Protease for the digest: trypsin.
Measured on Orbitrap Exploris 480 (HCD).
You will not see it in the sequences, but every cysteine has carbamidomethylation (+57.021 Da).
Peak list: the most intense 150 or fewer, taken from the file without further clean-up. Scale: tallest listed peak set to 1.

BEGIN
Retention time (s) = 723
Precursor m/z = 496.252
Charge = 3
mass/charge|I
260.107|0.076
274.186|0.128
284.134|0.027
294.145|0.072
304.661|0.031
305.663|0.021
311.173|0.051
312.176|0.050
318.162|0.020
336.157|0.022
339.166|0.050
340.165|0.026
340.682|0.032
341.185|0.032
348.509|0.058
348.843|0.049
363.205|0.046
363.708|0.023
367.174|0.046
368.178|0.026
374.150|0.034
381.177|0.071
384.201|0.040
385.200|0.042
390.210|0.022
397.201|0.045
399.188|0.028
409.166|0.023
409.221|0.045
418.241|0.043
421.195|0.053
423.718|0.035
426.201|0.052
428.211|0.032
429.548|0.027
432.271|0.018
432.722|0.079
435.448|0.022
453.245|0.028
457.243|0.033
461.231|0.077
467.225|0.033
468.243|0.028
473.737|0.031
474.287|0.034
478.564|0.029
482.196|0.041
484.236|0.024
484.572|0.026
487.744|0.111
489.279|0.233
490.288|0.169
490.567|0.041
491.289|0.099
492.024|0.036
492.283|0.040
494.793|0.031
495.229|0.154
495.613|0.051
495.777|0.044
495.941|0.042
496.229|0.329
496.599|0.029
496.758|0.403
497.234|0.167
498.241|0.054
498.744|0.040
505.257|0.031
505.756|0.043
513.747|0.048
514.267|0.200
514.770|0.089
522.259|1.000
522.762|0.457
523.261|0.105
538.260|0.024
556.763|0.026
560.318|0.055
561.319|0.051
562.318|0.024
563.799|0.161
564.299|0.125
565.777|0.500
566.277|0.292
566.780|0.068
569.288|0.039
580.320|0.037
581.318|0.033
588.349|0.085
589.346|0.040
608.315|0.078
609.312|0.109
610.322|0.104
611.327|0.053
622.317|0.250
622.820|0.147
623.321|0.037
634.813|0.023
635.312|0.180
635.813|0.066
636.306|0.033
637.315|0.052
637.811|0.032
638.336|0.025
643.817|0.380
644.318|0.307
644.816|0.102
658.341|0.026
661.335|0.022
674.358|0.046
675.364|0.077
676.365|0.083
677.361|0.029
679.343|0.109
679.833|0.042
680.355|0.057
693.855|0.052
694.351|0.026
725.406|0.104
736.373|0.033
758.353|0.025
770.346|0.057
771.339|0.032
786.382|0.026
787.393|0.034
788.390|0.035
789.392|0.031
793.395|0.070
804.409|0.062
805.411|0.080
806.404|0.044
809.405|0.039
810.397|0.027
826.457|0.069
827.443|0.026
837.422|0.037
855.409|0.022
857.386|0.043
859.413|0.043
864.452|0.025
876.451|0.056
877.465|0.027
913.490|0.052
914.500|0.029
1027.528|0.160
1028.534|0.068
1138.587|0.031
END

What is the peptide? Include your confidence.
TVCVNSTHVATAAR
Probability correct: 0.99
Other contenders: none close

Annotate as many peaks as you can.
y7++ (363.21) | y7++ M+1 (363.71) | internal CVN (374.15) | internal THVA (409.22) | y4 (418.24) | y12+++ (429.55) | y9++ (457.24) | y5 (489.28) | y10-H2O++ (505.26) | y10-NH3++ (505.76) | y10++ (514.27) | y10++ M+1 (514.77) | y11++ (563.80) | y11++ M+1 (564.30) | y6 (588.35) | y12-H2O++ (634.81) | y12-NH3++ (635.31) | y12-NH3++ M+1 (635.81) | y12++ (643.82) | y12++ M+1 (644.32) | y12++ M+2 (644.82) | y7 (725.41) | y8 (826.46) | y9 (913.49) | y9 M+1 (914.50) | y10 (1027.53) | y10 M+1 (1028.53)